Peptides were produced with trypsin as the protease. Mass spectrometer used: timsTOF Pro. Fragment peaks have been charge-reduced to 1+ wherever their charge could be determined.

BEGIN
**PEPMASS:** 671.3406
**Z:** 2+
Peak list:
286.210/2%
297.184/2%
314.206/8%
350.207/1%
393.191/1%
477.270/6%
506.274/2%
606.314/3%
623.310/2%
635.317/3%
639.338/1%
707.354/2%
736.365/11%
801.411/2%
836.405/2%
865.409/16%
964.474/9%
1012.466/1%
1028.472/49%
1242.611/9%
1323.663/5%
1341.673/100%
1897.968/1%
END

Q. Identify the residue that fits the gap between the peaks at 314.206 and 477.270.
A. Gap 163.064: tyrosine (Y), residue mass 163.063.

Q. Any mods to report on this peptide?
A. The answer is yes: hydroxyisobutyrylation on K2 and oxidation on M9.

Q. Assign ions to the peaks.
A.
mz,ion
393.19,y3 +AM[Oxidation]R
506.27,y4 +L
635.32,y5 +E
736.37,y6 +T
865.41,y7 +E
1028.47,y8 +Y
1242.61,y9 +K[hydroxyisobutyryl]
314.21,b2 +VK[hydroxyisobutyryl]
477.27,b3 +Y
606.31,b4 +E
707.35,b5 +T
836.41,b6 +E
801.41,y7-CH4SO
964.47,y8-CH4SO
297.18,b2-NH3
286.21,a2
639.34,precursor-CH4SO++
1341.67,precursor

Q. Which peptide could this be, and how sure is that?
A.
1) VK[hydroxyisobutyryl]YETELAM[Oxidation]R: fairly high